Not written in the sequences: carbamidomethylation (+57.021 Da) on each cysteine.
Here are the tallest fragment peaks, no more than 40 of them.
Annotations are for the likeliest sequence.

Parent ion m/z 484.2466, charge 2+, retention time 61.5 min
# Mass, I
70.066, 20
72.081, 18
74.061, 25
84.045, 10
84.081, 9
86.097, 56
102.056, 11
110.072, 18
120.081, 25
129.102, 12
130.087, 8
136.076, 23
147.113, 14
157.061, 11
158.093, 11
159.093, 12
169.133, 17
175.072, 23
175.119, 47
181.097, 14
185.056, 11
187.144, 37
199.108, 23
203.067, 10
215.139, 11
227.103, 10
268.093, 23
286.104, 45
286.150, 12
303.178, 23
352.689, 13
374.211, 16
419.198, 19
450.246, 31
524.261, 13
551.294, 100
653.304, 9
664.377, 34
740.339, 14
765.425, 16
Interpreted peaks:
74.061: immonium T
86.097: immonium L/I
120.081: immonium F
158.093: y1-NH3
175.072: a2
175.119: y1
185.056: b2-H2O
187.144: int. TI-CO
203.067: b2
215.139: int. TI
286.104: b3-H2O
286.150: y3-NH3
303.178: y3
374.211: y7-H2O 2+
450.246: y4
551.294: y5
664.377: y6
765.425: y7
Top candidate: DSTITFGAR
Estimated confidence: 99%
Other possibilities: -
Mods: none
Chemical formula: C41H66N12O15
Error: +1.6 ppm
Intensity explained: 62%
Taxon: Caenorhabditis elegans

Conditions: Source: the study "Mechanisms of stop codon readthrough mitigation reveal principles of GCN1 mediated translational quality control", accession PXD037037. Species in the dataset: Caenorhabditis elegans and Homo sapiens. Proteolysis: trypsin. Spectra were acquired by HCD fragmentation; the instrument was Q Exactive HF.